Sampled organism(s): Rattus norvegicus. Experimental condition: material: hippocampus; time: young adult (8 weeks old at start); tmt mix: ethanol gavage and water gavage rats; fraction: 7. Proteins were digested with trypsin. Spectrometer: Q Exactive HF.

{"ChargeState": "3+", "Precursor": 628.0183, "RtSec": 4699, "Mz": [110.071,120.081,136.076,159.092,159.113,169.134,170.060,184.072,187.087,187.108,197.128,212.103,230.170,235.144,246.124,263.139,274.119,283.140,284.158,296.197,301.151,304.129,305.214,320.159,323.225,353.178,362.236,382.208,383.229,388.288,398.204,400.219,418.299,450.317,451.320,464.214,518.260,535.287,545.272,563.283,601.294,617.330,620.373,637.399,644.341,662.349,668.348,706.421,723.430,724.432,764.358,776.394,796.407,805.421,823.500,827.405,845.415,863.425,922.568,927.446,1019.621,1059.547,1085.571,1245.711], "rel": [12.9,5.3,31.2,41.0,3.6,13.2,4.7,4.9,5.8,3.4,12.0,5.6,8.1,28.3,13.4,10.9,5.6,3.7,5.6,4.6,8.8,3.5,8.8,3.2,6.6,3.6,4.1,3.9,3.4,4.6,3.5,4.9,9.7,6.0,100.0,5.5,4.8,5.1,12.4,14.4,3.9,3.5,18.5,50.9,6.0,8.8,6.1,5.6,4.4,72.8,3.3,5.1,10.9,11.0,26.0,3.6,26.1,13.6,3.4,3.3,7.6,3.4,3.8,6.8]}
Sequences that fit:
1. VYGTAAVNSPVVSWK[TMTpro] - 0.99
Modified residues: a TMTpro tag on K15; Molecular formula: C81[13C]7H137N19[15N]2O24; Monoisotopic mass: 1881.0321 Da; Intensity explained: 78%; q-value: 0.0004; Protein: Catenin alpha-2 (Ctnna2, A0ABK0LFY4); Location: 906-920; Species: Rattus norvegicus; Observed mass: 1881.033 Da; Residues whose order the peaks leave open: V1-Y2, T4-A6
Identified fragments: {"451.320": "y1", "637.399": "y2", "724.432": "y3", "823.500": "y4", "922.568": "y5", "1019.621": "y6", "263.139": "b2", "320.159": "b3", "563.283": "b6", "662.349": "b7", "776.394": "b8", "863.425": "b9", "1059.547": "b11", "620.373": "y2-NH3", "706.421": "y3-H2O", "545.272": "b6-H2O", "644.341": "b7-H2O", "845.415": "b9-H2O", "235.144": "a2", "535.287": "a6", "159.113": "internal VS-CO", "169.134": "internal PV-CO", "187.108": "internal VS", "197.128": "internal PV", "246.124": "internal SW-CO", "274.119": "internal SW", "283.140": "internal VNS-H2O", "284.158": "internal SPV", "296.197": "internal PVV", "301.151": "internal VNS", "383.229": "internal SPVV", "398.204": "internal VNSP", "136.076": "Imm-Y", "159.092": "Imm-W", "305.214": "intact tag"}